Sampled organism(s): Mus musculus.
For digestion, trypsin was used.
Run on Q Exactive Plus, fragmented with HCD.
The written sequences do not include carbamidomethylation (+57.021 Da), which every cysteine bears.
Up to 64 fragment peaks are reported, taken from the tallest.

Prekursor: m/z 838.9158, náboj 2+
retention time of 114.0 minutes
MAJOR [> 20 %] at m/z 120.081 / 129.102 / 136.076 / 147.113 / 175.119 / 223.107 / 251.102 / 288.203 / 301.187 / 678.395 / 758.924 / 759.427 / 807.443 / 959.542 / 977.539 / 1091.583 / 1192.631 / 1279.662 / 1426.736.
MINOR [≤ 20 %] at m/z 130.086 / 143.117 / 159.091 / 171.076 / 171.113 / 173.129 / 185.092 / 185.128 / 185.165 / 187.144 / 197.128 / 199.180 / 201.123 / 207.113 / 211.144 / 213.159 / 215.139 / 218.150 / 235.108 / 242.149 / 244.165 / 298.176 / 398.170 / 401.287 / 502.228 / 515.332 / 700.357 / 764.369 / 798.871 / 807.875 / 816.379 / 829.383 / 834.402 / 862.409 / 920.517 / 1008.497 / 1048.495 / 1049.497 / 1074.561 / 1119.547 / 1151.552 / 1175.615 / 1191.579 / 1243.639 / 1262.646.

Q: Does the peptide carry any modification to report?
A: No.

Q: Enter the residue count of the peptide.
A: Residues: 14.

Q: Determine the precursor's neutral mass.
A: 1675.817 Da, the result of (m/z minus 1.00728) times 2.

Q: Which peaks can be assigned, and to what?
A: y1 at 175.119, y2 at 288.203, y3 at 401.287, y4 at 515.332, y5 at 678.395, y6 at 807.443, y7 at 920.517, y8 at 977.539, y9 at 1091.583, y10 at 1192.631, y11 at 1279.662, y12 at 1426.736, b2 at 251.102, b3 at 398.170, y9-NH3 at 1074.561, y10-NH3 at 1175.615, y11-NH3 at 1262.646, a2 at 223.107, internal GI-CO at 143.117, internal GI at 171.113, internal FS-CO at 207.113, internal FS at 235.108, immonium F at 120.081, immonium Y at 136.076

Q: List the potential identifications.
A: {"SYFSTNGIEYNIIR": "very strong"}

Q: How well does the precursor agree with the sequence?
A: The m/z should be 838.9176 in theory, so the error is -2.1 ppm.

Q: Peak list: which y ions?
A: y1, y2, y3, y4, y5, y6, y7, y8, y9, y10, y11 and y12.

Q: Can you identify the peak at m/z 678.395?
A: The peak at m/z 678.395 is the ion y5, which here means the last 5 residues (YNIIR), charge 1+.